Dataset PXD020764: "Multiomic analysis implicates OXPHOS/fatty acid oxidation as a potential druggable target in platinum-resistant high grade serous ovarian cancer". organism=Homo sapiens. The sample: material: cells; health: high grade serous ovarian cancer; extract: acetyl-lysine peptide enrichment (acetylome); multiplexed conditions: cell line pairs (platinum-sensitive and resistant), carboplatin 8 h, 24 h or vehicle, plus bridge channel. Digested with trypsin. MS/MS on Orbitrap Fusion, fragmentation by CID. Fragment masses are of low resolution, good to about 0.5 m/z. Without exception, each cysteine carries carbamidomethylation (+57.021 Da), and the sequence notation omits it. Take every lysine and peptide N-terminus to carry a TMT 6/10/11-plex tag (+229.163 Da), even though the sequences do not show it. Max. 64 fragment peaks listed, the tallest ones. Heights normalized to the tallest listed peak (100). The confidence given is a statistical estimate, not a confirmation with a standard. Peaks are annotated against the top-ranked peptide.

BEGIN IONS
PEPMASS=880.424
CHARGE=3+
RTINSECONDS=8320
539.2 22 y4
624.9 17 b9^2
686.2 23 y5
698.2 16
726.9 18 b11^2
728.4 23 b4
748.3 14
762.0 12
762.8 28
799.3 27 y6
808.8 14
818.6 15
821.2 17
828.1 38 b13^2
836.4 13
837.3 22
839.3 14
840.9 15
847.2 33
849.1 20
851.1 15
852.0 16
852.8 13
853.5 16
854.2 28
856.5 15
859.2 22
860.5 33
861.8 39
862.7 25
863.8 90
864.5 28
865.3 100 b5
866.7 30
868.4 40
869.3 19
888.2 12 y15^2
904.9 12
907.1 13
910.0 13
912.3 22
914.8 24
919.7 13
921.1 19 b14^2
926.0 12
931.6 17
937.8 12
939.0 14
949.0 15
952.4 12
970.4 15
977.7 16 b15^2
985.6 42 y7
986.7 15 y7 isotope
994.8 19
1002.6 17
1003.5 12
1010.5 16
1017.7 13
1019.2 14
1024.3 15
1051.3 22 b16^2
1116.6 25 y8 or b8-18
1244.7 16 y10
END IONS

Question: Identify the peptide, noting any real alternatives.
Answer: {"LQEQHPDGNFGAMWLFFGCR": "almost certain"}

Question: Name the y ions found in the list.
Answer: y4, y5, y6, y7, y10 and y15.

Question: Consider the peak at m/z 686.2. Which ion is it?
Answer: The ion at m/z 686.2 is y5, corresponding to the last 5 residues (FFGCR), charge 1+.

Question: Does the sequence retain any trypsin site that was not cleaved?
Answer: No missed sites.